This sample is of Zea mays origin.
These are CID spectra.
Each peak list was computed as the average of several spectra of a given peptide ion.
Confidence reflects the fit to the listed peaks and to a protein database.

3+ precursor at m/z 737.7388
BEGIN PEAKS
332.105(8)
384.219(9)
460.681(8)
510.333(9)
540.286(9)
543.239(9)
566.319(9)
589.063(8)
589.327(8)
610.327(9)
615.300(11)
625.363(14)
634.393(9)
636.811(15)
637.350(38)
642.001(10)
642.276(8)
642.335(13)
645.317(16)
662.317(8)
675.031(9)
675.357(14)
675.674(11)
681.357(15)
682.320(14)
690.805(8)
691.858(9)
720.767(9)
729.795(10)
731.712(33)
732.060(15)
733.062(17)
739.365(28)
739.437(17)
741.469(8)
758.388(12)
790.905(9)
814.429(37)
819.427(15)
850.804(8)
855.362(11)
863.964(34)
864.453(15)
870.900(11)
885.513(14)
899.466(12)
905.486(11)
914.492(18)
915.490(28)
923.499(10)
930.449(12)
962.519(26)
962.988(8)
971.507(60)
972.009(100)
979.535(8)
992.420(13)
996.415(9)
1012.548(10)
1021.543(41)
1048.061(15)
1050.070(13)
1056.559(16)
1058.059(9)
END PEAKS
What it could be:
1) VAVNTVIQDEKEFLN(+0.98)HIIK	0.90
Elemental formula: C100H163N25O31
Matched intensity: 37%
Bonds covered: 8 of 18
Order not fixed by the main ion series: A2-V3, I7-E12, F13-L14, H16-K19
Ions assigned: y(16)^2+ iso1 (972.009); y(16)^2+ (971.507); y(13)^2+ (814.429); y(14)^2+ (863.964); y(15)^2+ (914.492); y(18)^2+ (1056.559); y(14)^2+ iso1 (864.453); p-NH3^3+ (732.060); y(18)-NH3^2+ (1048.061); y(5) (625.363); y(7) (885.513); y(15)-H2O^2+ (905.486); b(4) (384.219); b(6)-H2O (566.319); y(4) (510.333); y(16)-NH3^2+ (962.988)